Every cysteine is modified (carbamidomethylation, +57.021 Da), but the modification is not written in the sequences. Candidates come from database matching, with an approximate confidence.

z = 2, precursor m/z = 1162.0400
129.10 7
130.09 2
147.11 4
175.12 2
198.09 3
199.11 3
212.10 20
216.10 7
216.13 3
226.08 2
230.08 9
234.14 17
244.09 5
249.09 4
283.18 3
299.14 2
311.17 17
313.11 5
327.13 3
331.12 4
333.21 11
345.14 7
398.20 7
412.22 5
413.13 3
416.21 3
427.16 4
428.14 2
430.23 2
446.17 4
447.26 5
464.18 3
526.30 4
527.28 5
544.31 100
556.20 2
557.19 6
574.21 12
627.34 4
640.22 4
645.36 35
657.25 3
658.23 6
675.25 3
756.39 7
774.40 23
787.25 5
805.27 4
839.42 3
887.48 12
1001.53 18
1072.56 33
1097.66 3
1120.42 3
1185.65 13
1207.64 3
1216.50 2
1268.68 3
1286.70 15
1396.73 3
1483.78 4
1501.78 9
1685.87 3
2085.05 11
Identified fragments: 544.31 y5; 645.36 y6; 1072.56 y10; 774.40 y7; 212.10 PN internal; 1001.53 y9; 234.14 y2; 311.17 PNV internal; 1286.70 y12; 1185.65 y11; 574.21 b5; 887.48 y8; 333.21 y3; 1501.78 y14; 230.08 b2; 216.10 NT internal; 398.20 PNVS internal; 129.10 y1-H2O; 756.39 y7-H2O; 345.14 TNE internal; 658.23 b6-NH3; 557.19 b5-NH3; 244.09 NE internal; 313.11 b3-H2O; 447.26 y4; 527.28 y5-NH3; 412.22 TPNV internal; 526.30 y5-H2O; 331.12 b3; 147.11 y1; 805.27 b7-NH3; 427.16 b4-H2O; 249.09 TM[Oxidation] internal; 1483.78 y14-H2O; 627.34 y6-H2O; 464.18 TM[Oxidation]SQ internal; 1268.68 y12-H2O; 327.13 TNE-H2O internal; 1685.87 y16-CH4SO; 675.25 b6; 216.13 y2-H2O; 1120.42 b10-H2O; 657.25 b6-H2O; 199.11 TP internal; 198.09 NT-H2O internal; 556.20 b5-H2O; 430.23 y4-NH3; 226.08 NE-H2O internal; 130.09 y1-NH3; 428.14 b4-NH3
Potential peptides:
#1 DNTNETM[Oxidation]SQTIANIETPNVSK (99%)
Formula: C93H155N27O40S; Bond coverage: 17 of 20

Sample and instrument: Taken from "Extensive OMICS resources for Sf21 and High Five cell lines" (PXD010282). The study covers Spodoptera frugiperda and Trichoplusia ni. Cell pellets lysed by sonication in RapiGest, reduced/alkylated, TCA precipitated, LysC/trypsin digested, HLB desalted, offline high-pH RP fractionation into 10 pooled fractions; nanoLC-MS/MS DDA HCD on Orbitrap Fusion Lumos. Protein digestion was performed with trypsin. Fragments with a clear isotope pattern were recalculated as singly charged ions.